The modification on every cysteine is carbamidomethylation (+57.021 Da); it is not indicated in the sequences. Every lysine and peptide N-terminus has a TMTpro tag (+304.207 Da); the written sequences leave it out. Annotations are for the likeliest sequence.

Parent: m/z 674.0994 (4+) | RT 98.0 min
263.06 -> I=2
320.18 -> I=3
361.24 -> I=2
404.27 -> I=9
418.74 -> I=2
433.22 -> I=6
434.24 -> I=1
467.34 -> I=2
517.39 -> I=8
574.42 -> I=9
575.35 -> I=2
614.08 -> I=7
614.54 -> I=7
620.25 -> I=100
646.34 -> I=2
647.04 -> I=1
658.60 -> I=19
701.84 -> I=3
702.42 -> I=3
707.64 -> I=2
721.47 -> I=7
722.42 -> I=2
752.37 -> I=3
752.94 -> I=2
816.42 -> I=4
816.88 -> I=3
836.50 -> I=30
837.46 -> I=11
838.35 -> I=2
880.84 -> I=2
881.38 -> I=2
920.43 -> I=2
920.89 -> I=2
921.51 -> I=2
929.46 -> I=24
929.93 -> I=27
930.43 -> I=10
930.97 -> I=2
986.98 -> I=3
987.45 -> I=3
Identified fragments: 701.84 is y12^2+, 752.37 is y13^2+ +T, 816.42 is y14^2+ +Q, 929.93 is y16^2+ +PE, 620.25 is y16^3+, 987.45 is y17^2+ +D, 658.60 is y17^3+, 404.27 is b1 +V, 517.39 is b2 +L, 574.42 is b3 +G, 721.47 is b4 +F, 836.50 is b5 +D, 575.35 is b3 M+1, 722.42 is b4 M+1, 837.46 is b5 M+1
Candidates:
  VLGFDPEQTFEVSDEVLAHTR, confident, 99%
PTMs: only the fixed ones; Chemical formula: C114[13C]7H186N28[15N]2O39; Mass error: +0.6 ppm; Intensity explained: 72%; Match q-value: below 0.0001; Measured neutral mass: 2692.368 Da

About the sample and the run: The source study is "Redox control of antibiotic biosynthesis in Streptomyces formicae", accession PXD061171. Source species: Streptomyces formicae. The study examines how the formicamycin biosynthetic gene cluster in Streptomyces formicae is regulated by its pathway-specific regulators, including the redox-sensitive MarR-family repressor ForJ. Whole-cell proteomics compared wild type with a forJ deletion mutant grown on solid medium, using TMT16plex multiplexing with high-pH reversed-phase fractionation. The sample: material: whole-cell biomass; medium: SFM agar; time: 5 days growth. Digestion protease: trypsin. Acquired on Orbitrap Eclipse with CID. MS2 resolution: low (0.5 m/z tolerance).